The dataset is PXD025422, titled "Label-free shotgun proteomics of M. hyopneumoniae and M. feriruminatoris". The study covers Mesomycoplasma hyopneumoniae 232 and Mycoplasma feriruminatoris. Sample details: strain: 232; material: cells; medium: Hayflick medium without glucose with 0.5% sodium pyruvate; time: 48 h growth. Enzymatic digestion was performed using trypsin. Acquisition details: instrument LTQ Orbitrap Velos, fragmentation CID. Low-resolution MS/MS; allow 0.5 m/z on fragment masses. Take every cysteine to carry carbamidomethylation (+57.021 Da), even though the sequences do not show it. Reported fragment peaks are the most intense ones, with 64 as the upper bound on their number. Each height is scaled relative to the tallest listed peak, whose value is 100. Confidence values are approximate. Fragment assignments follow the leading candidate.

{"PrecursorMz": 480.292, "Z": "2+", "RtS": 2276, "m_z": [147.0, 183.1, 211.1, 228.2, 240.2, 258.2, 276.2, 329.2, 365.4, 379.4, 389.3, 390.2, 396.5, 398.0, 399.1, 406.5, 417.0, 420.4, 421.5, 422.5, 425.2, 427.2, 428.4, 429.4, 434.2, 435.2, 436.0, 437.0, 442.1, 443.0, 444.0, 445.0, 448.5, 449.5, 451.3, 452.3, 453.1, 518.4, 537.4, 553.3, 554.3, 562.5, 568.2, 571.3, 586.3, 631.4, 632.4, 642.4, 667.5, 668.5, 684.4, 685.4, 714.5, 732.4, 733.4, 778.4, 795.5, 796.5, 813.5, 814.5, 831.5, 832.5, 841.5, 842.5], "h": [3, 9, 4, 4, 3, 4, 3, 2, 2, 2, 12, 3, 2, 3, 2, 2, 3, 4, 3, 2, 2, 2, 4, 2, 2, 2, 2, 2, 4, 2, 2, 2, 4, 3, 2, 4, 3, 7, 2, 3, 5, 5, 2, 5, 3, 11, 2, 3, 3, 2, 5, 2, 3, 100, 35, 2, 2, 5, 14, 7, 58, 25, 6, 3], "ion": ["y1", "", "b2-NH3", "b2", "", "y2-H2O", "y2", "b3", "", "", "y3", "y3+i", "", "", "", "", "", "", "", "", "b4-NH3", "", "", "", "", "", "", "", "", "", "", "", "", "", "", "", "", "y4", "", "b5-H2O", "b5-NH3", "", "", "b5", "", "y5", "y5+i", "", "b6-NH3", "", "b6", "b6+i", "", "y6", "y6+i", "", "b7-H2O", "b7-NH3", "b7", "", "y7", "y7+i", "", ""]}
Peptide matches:
1. KVTLEIEK, confident
Matched intensity: 74%
Bond coverage: 7 of 7
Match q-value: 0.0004
Precursor neutral mass: 958.569 Da
Order not shown by the fragments: none